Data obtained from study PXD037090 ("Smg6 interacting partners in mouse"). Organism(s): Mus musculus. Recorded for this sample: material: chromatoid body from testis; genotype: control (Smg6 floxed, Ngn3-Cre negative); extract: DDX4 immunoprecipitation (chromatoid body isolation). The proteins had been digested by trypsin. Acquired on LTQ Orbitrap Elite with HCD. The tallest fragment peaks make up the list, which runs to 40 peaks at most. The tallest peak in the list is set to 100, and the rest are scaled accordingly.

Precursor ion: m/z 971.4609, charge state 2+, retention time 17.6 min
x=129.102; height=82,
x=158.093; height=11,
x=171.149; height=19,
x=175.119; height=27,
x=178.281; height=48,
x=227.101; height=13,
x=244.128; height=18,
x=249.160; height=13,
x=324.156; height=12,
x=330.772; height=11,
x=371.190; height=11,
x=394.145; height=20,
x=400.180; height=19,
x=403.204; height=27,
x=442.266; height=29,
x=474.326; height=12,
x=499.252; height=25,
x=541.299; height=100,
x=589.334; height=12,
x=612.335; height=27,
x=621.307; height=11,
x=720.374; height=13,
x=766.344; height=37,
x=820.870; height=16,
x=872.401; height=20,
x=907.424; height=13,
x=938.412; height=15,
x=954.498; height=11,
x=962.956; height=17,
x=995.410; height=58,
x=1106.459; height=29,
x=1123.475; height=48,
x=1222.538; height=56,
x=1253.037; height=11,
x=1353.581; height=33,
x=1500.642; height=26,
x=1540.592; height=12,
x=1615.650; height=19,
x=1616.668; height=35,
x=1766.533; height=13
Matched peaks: y1-NH3 = 158.093, a2 = 171.149, y1 = 175.119, int(KD) = 244.128, int(DFM) = 394.145, y4 = 403.204, b4 = 442.266, b5 = 589.334, b6 = 720.374, y7 = 766.344, y16++ = 872.401, y9 = 938.412, precursor-NH3++ = 962.956, y10 = 995.410, y11-NH3 = 1106.459, y11 = 1123.475, y12 = 1222.538, y13 = 1353.581, y14 = 1500.642, y15 = 1615.650
Peptide matches:
1. VVKDFMVQGGDFSEGNGR	confident
PTMs: none
Elemental formula: C83H128N24O28S
Calculated mass: 1940.9051 Da
Mass error: +1.1 ppm
Share of listed intensity explained: 52%
Protein: Peptidyl-prolyl cis-trans isomerase G (Ppig, A2AR02)
Neutral mass: 1940.907 Da